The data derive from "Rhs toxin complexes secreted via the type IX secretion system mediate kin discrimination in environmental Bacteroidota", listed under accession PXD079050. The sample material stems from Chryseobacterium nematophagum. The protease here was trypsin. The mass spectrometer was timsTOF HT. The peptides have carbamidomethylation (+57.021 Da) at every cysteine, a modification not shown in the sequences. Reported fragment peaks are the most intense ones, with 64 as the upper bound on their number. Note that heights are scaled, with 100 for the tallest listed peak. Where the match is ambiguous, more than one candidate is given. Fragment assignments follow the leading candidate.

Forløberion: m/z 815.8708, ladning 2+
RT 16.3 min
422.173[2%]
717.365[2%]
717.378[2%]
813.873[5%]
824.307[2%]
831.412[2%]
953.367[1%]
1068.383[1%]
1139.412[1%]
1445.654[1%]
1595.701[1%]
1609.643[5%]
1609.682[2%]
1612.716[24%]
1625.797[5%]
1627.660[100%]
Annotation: 717.378 y6 | 831.412 y7 +N | 1445.654 y15
Proposed peptides:
* QGGGSGGGNQNPADMRK, probability 0.60
* anything else, probability 0.40